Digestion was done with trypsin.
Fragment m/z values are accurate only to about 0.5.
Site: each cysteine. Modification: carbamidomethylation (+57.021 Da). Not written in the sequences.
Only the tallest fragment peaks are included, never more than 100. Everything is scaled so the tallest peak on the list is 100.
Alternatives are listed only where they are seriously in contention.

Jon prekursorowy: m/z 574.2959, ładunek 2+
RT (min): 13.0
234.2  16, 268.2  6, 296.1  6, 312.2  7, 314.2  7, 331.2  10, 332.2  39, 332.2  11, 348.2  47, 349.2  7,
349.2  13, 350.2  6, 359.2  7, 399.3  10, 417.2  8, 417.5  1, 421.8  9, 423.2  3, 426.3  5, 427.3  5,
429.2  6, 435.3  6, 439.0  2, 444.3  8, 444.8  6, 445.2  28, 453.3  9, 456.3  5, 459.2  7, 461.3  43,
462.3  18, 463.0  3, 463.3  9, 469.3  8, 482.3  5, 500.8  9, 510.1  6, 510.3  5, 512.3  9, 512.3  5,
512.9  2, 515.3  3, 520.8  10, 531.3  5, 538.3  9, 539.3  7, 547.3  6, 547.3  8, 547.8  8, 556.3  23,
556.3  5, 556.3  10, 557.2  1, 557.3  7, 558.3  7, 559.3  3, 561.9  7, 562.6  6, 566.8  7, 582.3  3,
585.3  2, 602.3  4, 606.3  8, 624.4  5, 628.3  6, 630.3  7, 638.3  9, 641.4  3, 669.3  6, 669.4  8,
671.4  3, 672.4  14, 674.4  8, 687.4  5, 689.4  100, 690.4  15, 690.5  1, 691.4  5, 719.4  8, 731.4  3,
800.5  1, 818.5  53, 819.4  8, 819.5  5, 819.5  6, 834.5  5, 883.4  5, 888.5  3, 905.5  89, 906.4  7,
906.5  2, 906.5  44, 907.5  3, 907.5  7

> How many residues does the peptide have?
It has 10 residues.

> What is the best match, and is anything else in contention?
EISEDIINSK (high, 99%)

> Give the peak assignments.
234.2 y2, 312.2 b3-18, 331.2 y3-17, 348.2 y3, 444.3 y4-17 or y8-18(2+), 453.3 y8(2+), 459.2 b4, 461.3 y4, 462.3 y4 M+1, 556.3 b5-18, 669.4 b6-18, 671.4 y6-18, 672.4 y6-17, 687.4 b6, 689.4 y6, 690.4 y6 M+1, 818.5 y7, 819.4 y7 M+1, 888.5 y8-17, 905.5 y8, 906.4 y8 M+1

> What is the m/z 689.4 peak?
m/z 689.4 is due to y6, that is, the last 6 residues (DIINSK), charge 1+.